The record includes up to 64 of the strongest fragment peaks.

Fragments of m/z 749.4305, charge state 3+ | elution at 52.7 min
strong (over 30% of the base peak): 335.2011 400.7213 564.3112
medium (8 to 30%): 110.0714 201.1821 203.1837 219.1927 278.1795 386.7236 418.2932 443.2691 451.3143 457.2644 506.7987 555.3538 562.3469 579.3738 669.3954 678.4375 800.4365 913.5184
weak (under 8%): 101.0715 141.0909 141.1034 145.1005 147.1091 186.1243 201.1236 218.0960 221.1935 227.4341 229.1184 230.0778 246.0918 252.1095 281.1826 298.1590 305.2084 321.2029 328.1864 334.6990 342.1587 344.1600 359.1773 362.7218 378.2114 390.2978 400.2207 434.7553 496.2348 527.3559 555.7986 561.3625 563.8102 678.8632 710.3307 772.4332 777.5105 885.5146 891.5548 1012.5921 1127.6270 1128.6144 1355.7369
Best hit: [+304.2054]-LHNMIVDLDNVVQK[+304.2054]
Estimated probability: 99%
Modified residues: an iTRAQ 8-plex tag on the N-terminus and an iTRAQ 8-plex tag on K14 | Molecular formula: C85[13C]14H168N26[15N]2O28S | Calculated monoisotopic mass: 2245.2714 Da | Mass error: -0.8 ppm | Precursor neutral mass: 2245.270 Da | Residues the ladder does not order: L8-D9
Fragment assignments: {"immonium Q": 101.0715, "immonium H": 110.0714, "DL-CO internal": 201.1236, "NM-CO internal": 218.0960, "DL internal": 229.1184, "DN internal": 230.0778, "NM internal": 246.0918, "HN internal": 252.1095, "b2 2+": 278.1795, "IVD internal": 328.1864, "b3 2+": 335.2011, "a1": 390.2978, "b4 2+": 400.7213, "b1": 418.2932, "y1": 451.3143, "b5 2+": 457.2644, "HNMI internal": 496.2348, "b6 2+": 506.7987, "a2": 527.3559, "b2": 555.3538, "b7-NH3 2+": 555.7986, "y2-H2O": 561.3625, "y2-NH3": 562.3469, "b7 2+": 564.3112, "y2": 579.3738, "b3": 669.3954, "y3": 678.4375, "y4": 777.5105, "b4": 800.4365, "y5": 891.5548, "b5": 913.5184, "b6": 1012.5921, "b7": 1127.6270, "b9": 1355.7369}

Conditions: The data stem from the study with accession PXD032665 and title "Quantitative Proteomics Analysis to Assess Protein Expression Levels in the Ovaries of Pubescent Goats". The sample comes from Capra hircus. Conditions of this sample: strain: Anhui white goat; material: ovary; itraq mix: prepubertal and pubertal ovaries. Enzymatic digestion was performed using trypsin. Mass spectrometer used: Q Exactive HF.